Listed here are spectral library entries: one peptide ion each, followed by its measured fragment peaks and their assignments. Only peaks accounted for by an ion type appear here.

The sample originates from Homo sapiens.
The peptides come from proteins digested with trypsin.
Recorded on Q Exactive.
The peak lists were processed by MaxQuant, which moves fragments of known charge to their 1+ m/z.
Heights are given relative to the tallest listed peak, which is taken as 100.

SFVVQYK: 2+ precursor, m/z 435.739
[72.081,55] "imm V", [84.045,6] "imm Q-NH3", [84.081,15] "imm K-NH3", [120.081,100] "imm F",
[129.102,13] "y1-H2O+", [130.087,12] "y1-NH3+", [136.076,20] "imm Y", [147.112,9] "y1+",
[171.149,2] "int. VV-CO", [199.144,4] "int. VV", [207.112,21] "a2+", [217.097,5] "b2-H2O+",
[235.107,13] "b2+", [310.176,2] "y2+", [316.165,6] "b3-H2O+", [438.235,19] "y3+",
[537.302,10] "y4+", [636.372,7] "y5+"
P(correct): 95%